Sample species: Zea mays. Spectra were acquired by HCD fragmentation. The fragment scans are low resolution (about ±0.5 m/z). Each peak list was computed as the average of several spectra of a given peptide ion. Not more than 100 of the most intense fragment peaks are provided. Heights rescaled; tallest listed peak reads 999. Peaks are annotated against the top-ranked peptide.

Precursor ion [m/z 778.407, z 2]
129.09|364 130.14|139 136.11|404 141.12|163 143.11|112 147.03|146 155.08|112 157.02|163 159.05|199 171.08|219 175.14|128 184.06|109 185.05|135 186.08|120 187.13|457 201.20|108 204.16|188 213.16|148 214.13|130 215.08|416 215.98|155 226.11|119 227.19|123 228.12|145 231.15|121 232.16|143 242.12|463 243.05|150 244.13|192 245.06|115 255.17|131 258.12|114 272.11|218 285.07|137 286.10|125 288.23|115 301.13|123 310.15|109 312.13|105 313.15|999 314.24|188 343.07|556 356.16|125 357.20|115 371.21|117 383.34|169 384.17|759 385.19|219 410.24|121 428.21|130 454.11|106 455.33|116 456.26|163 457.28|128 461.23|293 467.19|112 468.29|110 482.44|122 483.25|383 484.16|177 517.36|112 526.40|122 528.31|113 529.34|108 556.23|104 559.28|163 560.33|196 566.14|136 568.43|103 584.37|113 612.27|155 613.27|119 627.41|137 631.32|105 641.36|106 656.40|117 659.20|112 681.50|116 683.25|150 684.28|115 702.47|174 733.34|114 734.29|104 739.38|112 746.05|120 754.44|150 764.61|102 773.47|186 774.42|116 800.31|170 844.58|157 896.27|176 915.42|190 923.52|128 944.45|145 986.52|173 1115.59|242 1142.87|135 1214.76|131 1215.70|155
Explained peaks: y1 147.03; y2 204.16; y5 461.23; y6 560.33; y7 631.32; y8 702.47; y9 773.47; y10 844.58; y11 915.42; y12 986.52; y13 1115.59; y14 1214.76; b2 129.09; b8 641.36; y2-NH3 187.13; y3-H2O 301.13; y9 isotope 774.42
ID: AGAAAVEAAAAAAVAAN(deam)GK - 90%
Modifications: deamidation on N17
Calculated monoisotopic mass: 1554.8002 Da
Bond coverage: 13 of 18